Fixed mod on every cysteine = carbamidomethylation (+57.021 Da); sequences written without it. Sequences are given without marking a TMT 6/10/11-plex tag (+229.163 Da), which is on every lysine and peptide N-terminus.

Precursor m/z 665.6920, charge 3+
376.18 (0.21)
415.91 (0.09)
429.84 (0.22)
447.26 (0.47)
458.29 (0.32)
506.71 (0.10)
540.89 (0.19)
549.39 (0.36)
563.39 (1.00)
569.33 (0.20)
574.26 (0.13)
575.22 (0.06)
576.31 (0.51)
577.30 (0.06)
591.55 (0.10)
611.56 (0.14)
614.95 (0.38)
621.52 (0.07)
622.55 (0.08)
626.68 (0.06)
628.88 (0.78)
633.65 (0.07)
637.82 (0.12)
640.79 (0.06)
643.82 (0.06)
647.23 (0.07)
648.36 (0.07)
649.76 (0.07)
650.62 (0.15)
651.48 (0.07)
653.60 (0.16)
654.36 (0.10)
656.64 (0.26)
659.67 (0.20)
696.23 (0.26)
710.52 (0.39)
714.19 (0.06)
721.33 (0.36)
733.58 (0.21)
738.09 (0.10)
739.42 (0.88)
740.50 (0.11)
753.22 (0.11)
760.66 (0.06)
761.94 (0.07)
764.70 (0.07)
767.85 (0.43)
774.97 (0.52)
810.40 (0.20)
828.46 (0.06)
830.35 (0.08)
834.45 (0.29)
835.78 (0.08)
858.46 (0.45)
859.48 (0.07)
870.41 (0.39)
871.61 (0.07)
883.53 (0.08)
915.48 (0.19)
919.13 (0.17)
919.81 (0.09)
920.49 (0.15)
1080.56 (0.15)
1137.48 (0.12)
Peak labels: 376.18 -> y1, 447.26 -> y2, 576.31 -> y3, 739.42 -> y4, 870.41 -> y5, 1080.56 -> y7, 540.89 -> y7^2, 1137.48 -> y8, 569.33 -> y8^2, 637.82 -> y9^2, 574.26 -> b3, 721.33 -> b4, 858.46 -> b5, 429.84 -> b5^2, 915.48 -> b6, 458.29 -> b6^2, 506.71 -> b7^2, 563.39 -> b8^2, 628.88 -> b9^2, 710.52 -> b10^2, 774.97 -> b11^2, 810.40 -> b12^2, 659.67 -> precursor-18^3, 575.22 -> b3 M+1, 577.30 -> y3 M+1, 740.50 -> y4 M+1, 859.48 -> b5 M+1
Top hit: CLAFHGPLMYEAK - 99%
Mods: only the fixed ones
Elemental formula: C86[13C]8H145N19[15N]2O22S2
Monoisotopic mass: 1994.0524 Da
Intensity explained: 63%
Backbone bonds with an ion: 10 of 12
Protein: Chromatin modification-related protein EAF3 (EAF3, Q12432)
Position in protein: 14-26
Species: Saccharomyces cerevisiae

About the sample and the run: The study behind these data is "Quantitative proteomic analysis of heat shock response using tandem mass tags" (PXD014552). The sample comes from Saccharomyces cerevisiae. Conditions of this sample: run type: fraction series; method: TMT 2-plex, multinotch SPS-MS3, Orbitrap Fusion; fraction: super-fraction 1. Fragment m/z values are accurate only to about 0.5.